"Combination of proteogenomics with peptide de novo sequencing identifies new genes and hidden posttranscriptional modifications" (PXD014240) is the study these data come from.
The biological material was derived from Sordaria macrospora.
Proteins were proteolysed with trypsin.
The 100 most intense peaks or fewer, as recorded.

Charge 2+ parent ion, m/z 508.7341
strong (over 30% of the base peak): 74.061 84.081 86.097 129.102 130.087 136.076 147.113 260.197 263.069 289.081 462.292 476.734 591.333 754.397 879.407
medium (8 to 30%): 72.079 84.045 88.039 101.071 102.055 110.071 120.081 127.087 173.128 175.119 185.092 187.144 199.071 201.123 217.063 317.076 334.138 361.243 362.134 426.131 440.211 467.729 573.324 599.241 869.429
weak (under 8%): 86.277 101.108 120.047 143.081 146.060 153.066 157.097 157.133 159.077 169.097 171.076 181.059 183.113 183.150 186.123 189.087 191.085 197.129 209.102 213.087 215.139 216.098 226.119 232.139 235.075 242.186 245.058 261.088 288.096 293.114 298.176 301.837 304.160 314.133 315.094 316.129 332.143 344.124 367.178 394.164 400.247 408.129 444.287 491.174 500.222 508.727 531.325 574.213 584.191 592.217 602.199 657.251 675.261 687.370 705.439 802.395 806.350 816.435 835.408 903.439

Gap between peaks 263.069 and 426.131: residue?
Delta = 163.062; match: tyrosine (Y) (residue mass 163.063).

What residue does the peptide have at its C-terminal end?
K = lysine.

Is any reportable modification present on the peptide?
Yes, the peptide carries oxidation on M1.

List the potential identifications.
1. M(ox)DYETTLK [99%]

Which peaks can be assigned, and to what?
86.097: immonium L/I | 147.113: y1 | 129.102: y1-H2O | 591.333: y5 | 74.061: immonium T | 462.292: y4 | 754.397: y6 | 136.076: immonium Y | 130.087: y1-NH3 | 84.081: immonium K-NH3 | 476.734: precursor-CH4SO++ | 263.069: b2 | 260.197: y2 | 869.429: y7 | 361.243: y3 | 199.071: b2-CH4SO | 573.324: y5-H2O | 102.055: immonium E | 84.045: immonium E-H2O | 362.134: b3-CH4SO | 426.131: b3 | 187.144: TL-CO internal | 88.039: immonium D | 500.222: precursor-NH3++ | 491.174: b4-CH4SO | 245.058: b2-H2O | 242.186: y2-H2O | 235.075: a2 | 293.114: YE internal | 332.143: ETT internal | 806.350: b7-CH4SO | 101.108: immonium K | 120.047: a1 | 215.139: TL internal | 314.133: ETT-H2O internal | 197.129: TL-H2O internal

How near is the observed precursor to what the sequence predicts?
Taking 508.7339 as the calculated m/z, the error equals +0.4 ppm.

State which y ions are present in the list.
y1, y2, y3, y4, y5, y6 and y7.

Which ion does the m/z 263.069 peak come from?
Ion: b2. m/z: 263.069. Corresponds to the first 2 residues (MD), charge 1+.

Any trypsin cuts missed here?
None present.